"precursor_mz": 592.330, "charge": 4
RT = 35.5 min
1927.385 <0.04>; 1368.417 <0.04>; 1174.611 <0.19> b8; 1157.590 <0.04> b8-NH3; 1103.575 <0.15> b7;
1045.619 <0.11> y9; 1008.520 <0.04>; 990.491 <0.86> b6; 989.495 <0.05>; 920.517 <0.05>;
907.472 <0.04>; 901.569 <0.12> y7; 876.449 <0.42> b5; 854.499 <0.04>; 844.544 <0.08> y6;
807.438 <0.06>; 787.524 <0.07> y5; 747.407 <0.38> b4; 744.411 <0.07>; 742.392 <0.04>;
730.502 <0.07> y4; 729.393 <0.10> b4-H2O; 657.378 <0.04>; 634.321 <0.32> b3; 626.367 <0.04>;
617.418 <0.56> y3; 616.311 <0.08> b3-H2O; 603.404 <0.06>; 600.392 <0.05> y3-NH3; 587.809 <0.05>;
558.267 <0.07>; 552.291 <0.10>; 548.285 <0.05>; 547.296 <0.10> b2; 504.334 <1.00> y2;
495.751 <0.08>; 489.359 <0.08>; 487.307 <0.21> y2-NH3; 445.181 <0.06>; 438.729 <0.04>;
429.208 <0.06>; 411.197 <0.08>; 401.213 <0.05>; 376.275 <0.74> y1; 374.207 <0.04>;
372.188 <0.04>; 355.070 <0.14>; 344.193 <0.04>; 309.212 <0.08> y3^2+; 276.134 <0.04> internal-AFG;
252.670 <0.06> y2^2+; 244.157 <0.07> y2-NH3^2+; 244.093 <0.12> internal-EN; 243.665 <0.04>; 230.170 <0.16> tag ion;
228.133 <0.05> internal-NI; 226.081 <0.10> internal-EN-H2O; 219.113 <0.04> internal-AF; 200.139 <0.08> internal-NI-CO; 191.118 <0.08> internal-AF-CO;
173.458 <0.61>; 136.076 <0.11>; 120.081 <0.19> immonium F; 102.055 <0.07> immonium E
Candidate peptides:
1) [TMT6plex]-MWSIENIAFGSGGGLLQK[TMT6plex] (confidence 0.99)
Modifications: a TMT 6/10/11-plex tag on the N-terminus and a TMT 6/10/11-plex tag on K18 | Chemical formula: C102[13C]8H174N24[15N]2O29S | Calculated monoisotopic mass: 2365.2870 Da | Explained intensity: 74% | Backbone bonds with an ion: 15 of 17 | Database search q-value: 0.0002 | Protein: Nicotinamide phosphoribosyltransferase (NAMPT, P43490) | Location: 372-389 | Organism: Homo sapiens | Neutral mass: 2365.291 Da | Order taken from the database: M1-W2, G10-S11

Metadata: In terms of species, the sample is from Homo sapiens. Sample conditions: material: sperm from semen; clinical group: normal. Enzyme: trypsin. MS/MS on Orbitrap Fusion, fragmentation by HCD.